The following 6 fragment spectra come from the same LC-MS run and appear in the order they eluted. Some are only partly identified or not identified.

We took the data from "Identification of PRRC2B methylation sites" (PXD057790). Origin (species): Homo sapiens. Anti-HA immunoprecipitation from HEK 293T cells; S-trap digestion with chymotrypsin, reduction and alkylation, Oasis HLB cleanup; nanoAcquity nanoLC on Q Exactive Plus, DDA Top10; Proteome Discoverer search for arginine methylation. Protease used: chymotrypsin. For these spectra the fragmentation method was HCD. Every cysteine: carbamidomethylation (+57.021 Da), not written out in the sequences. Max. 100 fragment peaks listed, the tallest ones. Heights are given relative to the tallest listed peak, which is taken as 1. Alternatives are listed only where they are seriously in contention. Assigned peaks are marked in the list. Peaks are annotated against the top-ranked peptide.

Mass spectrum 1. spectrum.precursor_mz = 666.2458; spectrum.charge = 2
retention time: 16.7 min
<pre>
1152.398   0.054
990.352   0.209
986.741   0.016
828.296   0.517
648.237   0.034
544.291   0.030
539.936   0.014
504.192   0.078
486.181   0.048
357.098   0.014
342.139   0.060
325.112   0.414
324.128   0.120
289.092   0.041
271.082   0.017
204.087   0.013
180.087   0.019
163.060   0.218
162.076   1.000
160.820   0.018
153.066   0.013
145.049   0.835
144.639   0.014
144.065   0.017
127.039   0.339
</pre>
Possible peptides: no reliable match

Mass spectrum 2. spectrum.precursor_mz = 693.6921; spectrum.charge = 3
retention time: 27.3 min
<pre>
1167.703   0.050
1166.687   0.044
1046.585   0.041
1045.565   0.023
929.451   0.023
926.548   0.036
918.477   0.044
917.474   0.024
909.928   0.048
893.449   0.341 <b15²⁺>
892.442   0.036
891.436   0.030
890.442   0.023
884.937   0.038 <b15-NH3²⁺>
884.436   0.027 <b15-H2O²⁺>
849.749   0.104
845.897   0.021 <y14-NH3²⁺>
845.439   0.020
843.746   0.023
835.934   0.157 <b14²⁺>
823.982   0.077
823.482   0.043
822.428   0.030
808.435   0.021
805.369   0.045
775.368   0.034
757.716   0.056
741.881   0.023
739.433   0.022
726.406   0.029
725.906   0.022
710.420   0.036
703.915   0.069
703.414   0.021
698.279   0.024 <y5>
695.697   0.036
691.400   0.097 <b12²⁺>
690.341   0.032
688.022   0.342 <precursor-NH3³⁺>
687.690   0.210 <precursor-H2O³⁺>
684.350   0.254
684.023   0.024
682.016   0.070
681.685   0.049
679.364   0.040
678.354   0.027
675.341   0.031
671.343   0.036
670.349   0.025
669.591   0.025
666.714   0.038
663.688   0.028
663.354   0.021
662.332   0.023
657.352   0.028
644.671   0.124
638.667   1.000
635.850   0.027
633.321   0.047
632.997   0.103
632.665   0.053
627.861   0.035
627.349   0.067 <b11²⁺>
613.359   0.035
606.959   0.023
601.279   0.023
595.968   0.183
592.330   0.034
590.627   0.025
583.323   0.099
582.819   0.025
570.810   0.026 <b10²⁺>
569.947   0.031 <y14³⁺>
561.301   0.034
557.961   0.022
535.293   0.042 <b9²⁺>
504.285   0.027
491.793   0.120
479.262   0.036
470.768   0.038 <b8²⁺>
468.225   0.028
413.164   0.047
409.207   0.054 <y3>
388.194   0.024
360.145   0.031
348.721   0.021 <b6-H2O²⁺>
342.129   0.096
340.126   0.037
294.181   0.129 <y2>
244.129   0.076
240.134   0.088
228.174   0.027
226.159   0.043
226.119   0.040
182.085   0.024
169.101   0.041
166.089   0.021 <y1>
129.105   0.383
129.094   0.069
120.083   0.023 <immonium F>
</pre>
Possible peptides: {"SKRRVSPEEAIKCEDKF": "confident, 98%"}
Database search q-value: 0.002; Protein: Eukaryotic translation initiation factor 2 subunit 1 (EIF2S1, P05198); Species: Homo sapiens; Order taken from the database: S1-R3, R4-E8, C13-E14

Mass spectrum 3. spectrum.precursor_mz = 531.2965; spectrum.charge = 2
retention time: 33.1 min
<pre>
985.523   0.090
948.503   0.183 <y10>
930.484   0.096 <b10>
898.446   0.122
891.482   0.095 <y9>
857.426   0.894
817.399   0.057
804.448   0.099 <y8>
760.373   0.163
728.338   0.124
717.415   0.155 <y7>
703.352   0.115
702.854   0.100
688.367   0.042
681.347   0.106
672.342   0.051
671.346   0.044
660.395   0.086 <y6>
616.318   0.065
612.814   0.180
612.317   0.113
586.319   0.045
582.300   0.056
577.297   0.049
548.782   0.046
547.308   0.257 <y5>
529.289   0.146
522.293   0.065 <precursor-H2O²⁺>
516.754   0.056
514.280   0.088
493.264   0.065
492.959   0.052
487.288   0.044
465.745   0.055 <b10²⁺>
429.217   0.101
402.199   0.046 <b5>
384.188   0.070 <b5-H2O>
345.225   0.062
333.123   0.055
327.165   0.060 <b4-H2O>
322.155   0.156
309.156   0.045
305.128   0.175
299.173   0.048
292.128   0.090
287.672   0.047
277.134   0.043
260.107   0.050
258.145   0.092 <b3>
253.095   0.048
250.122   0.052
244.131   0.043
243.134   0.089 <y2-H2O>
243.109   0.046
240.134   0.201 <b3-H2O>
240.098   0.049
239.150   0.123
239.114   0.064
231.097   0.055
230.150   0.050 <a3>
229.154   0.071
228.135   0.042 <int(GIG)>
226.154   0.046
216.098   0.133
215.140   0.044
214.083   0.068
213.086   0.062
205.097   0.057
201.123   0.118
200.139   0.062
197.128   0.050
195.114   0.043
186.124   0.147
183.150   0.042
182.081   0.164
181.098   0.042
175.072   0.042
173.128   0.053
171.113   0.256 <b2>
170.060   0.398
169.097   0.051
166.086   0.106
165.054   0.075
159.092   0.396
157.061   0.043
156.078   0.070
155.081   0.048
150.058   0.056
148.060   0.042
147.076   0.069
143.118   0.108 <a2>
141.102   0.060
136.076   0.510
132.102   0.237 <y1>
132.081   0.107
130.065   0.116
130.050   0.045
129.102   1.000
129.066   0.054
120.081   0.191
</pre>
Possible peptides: {"LGSSGIGKTEL": "confident, 99%"}
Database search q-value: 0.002; Protein: Mitochondrial disaggregase (CLPB, Q9H078); Species: Homo sapiens; Order taken from the database: G7-E10

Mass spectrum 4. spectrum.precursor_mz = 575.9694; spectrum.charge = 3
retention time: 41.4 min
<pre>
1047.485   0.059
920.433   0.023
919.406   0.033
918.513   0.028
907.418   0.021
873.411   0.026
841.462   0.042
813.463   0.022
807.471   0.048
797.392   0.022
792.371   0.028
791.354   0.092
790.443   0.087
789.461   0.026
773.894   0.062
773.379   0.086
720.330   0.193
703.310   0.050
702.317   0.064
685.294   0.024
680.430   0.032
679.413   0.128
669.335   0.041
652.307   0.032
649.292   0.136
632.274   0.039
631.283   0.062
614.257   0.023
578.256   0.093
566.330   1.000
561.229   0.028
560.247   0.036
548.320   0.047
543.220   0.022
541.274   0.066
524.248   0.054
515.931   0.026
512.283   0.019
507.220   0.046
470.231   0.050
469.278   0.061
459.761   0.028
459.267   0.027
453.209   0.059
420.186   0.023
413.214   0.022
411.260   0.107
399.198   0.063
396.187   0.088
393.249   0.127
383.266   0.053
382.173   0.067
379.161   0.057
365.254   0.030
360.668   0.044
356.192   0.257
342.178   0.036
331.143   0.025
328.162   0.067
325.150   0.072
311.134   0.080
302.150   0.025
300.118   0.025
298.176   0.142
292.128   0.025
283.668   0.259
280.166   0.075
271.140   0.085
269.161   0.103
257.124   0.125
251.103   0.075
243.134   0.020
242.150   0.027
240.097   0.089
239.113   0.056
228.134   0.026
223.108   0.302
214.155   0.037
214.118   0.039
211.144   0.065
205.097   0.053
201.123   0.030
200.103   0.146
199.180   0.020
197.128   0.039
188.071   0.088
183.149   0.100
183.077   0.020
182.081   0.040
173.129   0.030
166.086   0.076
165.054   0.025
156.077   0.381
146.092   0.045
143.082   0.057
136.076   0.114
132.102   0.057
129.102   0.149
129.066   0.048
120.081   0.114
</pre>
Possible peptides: unidentified

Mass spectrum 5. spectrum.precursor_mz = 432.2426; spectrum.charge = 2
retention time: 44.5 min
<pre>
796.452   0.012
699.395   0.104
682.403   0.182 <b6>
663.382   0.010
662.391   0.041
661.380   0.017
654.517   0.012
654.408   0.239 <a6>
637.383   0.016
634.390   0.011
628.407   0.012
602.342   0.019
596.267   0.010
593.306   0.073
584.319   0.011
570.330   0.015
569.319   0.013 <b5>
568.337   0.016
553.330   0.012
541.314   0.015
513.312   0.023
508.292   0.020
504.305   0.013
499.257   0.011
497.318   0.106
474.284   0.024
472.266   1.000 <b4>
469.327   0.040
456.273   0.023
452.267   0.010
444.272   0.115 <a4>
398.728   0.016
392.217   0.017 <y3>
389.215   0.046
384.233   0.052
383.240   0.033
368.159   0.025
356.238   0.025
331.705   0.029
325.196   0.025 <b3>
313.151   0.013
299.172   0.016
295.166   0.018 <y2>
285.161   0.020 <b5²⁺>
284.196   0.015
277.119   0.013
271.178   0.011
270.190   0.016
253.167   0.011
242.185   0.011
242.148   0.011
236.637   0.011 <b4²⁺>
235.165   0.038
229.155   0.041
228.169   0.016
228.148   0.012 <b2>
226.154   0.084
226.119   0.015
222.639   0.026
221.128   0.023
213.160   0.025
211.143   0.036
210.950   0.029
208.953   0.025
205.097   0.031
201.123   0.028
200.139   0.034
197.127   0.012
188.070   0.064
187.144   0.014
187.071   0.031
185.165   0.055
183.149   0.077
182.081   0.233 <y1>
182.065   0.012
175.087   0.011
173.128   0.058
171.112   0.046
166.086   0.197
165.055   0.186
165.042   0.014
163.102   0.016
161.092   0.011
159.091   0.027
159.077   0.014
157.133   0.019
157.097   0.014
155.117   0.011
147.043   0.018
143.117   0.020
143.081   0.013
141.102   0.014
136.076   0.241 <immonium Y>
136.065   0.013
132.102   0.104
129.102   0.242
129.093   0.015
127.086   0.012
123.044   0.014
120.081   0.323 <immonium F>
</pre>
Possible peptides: {"RAPFPLY": "leaning, 80%", "other": "doubtful, 20%"}

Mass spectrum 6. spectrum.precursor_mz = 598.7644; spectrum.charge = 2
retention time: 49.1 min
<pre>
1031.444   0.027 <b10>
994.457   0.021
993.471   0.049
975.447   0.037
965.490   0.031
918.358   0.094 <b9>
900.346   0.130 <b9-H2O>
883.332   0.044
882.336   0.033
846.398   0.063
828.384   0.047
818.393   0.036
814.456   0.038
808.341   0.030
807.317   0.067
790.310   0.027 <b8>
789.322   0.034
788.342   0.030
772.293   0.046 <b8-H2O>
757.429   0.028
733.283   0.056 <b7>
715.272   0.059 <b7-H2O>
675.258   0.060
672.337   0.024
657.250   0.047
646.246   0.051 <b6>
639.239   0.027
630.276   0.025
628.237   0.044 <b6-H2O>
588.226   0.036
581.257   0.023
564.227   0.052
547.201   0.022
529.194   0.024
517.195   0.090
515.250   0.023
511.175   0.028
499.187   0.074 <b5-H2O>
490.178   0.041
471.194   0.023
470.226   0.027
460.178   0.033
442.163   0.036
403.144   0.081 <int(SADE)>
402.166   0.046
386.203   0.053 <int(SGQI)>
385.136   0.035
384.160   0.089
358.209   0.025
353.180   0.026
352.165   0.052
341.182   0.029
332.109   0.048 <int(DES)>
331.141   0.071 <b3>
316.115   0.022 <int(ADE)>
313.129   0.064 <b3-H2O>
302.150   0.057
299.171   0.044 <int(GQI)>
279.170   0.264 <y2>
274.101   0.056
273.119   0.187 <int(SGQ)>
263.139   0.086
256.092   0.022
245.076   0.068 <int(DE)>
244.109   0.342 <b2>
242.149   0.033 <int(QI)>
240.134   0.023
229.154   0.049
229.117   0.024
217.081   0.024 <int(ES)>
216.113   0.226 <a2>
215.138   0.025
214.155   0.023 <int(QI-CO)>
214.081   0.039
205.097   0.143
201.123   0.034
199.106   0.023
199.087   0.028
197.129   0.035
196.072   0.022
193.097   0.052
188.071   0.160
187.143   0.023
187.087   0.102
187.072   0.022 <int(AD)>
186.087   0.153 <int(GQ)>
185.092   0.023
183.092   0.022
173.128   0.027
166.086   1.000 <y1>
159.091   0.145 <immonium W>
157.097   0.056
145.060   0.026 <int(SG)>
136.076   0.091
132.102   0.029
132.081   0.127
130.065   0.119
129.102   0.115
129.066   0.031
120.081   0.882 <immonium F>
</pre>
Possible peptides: {"GWSADESGQIF": "confident, 99%"}
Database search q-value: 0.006; Protein: Eukaryotic translation initiation factor 3 subunit K (EIF3K, Q9UBQ5); Species: Homo sapiens; Order taken from the database: G1-W2, A4-E6